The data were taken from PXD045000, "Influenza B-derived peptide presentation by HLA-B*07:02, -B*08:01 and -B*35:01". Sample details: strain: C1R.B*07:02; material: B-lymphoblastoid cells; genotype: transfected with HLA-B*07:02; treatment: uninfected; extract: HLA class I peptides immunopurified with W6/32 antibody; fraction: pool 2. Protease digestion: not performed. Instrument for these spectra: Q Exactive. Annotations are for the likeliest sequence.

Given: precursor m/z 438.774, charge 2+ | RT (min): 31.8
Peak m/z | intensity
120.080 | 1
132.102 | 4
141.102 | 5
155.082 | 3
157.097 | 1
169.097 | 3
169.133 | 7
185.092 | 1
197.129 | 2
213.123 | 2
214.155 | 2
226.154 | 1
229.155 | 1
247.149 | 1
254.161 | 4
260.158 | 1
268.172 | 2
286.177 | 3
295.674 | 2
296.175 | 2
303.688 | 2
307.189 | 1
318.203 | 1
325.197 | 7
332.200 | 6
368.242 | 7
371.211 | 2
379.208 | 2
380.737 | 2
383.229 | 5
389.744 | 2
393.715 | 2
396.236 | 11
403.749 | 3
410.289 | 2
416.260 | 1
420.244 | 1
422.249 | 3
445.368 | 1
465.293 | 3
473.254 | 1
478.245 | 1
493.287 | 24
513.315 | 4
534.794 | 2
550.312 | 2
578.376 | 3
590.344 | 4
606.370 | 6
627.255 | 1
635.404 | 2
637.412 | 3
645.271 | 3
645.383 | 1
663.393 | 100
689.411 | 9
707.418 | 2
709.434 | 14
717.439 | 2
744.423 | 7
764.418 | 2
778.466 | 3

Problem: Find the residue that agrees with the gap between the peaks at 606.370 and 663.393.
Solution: The spacing of 57.023 matches glycine (G), whose residue mass is 57.021.

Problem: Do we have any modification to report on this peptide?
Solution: Yep: amidation on the C-terminus.

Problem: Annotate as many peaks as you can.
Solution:
214.155: y2
254.161: b2
325.197: b3
268.172: b5^2
606.370: b6
303.688: b6^2
663.393: b7
332.200: b7^2
307.189: b3-H2O
645.383: b7-H2O
578.376: a6
141.102: internal PA-CO
155.082: internal GP
169.097: internal PA

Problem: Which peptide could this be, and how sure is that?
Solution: RPALPAGPV-[Amidated]
How sure: 98%
Also possible: nothing close

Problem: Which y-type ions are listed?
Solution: y2.

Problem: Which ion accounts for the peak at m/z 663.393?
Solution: The peak at m/z 663.393 is b7: the first 7 residues (RPALPAG), charge 1+.

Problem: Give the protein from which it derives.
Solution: G2 and S phase-expressed protein 1 (GTSE1, Q9NYZ3), residues 382 to 390.

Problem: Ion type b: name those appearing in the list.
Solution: b2, b3, b5, b6 and b7.